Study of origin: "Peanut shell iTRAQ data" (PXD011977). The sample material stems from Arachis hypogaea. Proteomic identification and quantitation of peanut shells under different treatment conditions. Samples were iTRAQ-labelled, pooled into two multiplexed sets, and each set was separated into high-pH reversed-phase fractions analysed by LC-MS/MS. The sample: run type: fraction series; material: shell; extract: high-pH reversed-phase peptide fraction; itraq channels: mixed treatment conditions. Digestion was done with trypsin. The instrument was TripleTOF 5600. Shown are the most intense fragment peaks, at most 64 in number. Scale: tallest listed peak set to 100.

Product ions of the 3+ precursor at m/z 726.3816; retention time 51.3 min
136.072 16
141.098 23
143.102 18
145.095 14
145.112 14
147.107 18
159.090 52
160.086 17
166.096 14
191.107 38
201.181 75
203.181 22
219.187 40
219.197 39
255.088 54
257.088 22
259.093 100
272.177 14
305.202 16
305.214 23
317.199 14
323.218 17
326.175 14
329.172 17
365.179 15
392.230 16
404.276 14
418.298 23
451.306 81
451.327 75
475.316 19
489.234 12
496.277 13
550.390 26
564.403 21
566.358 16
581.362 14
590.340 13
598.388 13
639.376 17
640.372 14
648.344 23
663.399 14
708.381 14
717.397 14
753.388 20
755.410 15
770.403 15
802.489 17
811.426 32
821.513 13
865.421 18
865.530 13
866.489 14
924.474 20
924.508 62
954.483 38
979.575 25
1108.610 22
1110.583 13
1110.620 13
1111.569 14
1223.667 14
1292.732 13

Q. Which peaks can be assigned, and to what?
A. {"451.33": "y1", "639.38": "y3", "954.48": "y6", "418.30": "b1", "648.34": "b3", "811.43": "b4", "924.51": "b5", "1110.58": "b6", "1223.67": "b7", "159.09": "imm. W", "305.21": "whole tag"}

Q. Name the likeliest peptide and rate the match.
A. [iTRAQ8plex]-LN[Deamidated]DYLWIAEDGMK[iTRAQ8plex]
P(correct): 98%